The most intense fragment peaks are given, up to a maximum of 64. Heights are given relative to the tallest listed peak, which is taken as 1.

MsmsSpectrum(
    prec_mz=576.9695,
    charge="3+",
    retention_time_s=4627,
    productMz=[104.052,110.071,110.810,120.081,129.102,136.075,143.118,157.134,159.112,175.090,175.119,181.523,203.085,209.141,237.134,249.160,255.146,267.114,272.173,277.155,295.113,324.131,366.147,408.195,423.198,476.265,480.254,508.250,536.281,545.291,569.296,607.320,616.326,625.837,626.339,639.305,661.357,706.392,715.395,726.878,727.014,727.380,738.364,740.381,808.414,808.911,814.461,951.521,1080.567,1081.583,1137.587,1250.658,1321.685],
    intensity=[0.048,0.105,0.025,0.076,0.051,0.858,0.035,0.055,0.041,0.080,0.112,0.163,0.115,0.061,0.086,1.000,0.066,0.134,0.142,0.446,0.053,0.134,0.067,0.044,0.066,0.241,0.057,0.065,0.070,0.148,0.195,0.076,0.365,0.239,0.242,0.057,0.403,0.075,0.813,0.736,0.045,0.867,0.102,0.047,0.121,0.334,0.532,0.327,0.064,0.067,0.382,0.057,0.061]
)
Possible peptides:
#1 LYMAIGEHVVAC[+57.0215]IPR	0.99
Calculated monoisotopic mass: 1727.8851 Da
Precursor mass error: +0.9 ppm
Explained intensity: 85%
Bond coverage: 13 of 14
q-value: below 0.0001
Protein: Transmembrane protein (TGME49_313080, A0A125YIQ9)
Organism: Toxoplasma gondii
Observed mass: 1727.887 Da
Marked peaks: 104.052 is immonium M | 110.071 is immonium H | 136.075 is immonium Y | 175.090 is internal MA-CO | 175.119 is y1 | 203.085 is internal MA | 209.141 is internal HV-CO | 237.134 is internal HV | 249.160 is a2 | 255.146 is y2-NH3 | 272.173 is y2 | 277.155 is b2 | 295.113 is internal YM | 324.131 is internal GEH | 366.147 is internal YMA | 408.195 is b3 | 423.198 is internal GEHV | 476.265 is y8²⁺ | 545.291 is y4 | 569.296 is y10²⁺ | 616.326 is y5 | 625.837 is y11²⁺ | 626.339 is y11²⁺ M+1 | 661.357 is y12²⁺ | 715.395 is y6 | 726.878 is y13²⁺ | 727.380 is y13²⁺ M+1 | 808.414 is y14²⁺ | 814.461 is y7 | 951.521 is y8 | 1080.567 is y9 | 1137.587 is y10 | 1250.658 is y11

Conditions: Source organism: Toxoplasma gondii ME49. Conditions of this sample: strain: ME49; extract: in-gel tryptic digest. Protein cleavage by trypsin. Spectrometer: Orbitrap Eclipse.